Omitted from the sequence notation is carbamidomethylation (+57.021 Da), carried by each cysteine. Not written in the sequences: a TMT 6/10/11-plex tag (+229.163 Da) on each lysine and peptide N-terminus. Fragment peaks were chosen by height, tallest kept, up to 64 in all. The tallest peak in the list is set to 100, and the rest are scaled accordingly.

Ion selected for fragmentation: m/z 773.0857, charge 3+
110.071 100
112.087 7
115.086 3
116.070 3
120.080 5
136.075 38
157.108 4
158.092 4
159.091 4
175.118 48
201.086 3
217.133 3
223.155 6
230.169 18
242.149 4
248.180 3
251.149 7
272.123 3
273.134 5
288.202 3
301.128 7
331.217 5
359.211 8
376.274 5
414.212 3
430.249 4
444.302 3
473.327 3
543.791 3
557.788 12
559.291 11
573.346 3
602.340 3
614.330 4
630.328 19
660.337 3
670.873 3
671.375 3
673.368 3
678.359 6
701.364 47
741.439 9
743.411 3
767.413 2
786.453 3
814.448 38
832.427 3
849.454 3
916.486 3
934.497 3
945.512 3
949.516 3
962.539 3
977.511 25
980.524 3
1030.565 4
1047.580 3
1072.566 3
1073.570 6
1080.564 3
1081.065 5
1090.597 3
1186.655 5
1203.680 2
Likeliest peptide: EAEAAIYHLQLFEELRR
ID confidence: high
Modifications: only the fixed ones
Share of listed intensity explained: 87%
Backbone bonds with an ion: 15 of 16
Protein's organism: Mus musculus
Order taken from the database: F12-E13
Peak annotations:
- immonium H, 110.07
- immonium R-NH3, 112.09
- immonium F, 120.08
- immonium Y, 136.08
- y1-H2O, 157.11
- y1-NH3, 158.09
- y1, 175.12
- internal-AE, 201.09
- internal-HL-CO, 223.16
- cleaved tag, 230.17
- internal-LQ, 242.15
- internal-HL, 251.15
- internal-AEA, 272.12
- internal-YH-CO, 273.13
- internal-YH, 301.13
- y2, 331.22
- b1, 359.21
- internal-IYH, 414.21
- b2, 430.25
- y3, 444.30
- b8(2+), 557.79
- b3, 559.29
- y4, 573.35
- y9(2+), 602.34
- b9(2+), 614.33
- b4, 630.33
- y10(2+), 670.87
- y10(2+)+i, 671.38
- a5, 673.37
- b10(2+), 678.36
- b5, 701.36
- parent-NH3(3+), 767.41
- a6, 786.45
- b6, 814.45
- y6-NH3, 832.43
- y6, 849.45
- y7-NH3, 945.51
- a7, 949.52
- y7, 962.54
- b7, 977.51
- y8-NH3, 1073.57
- y8, 1090.60
- y9-NH3, 1186.66
- y9, 1203.68

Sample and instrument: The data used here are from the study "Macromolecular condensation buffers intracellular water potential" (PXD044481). The specimen is from Mus musculus. The sample: material: primary lung fibroblasts; tmt channels: control, hypoosmotic, hyperosmotic, low temperature, high temperature (duplicates) mixed in one run. The digesting enzyme was trypsin. Spectra from Q Exactive, fragmentation method HCD.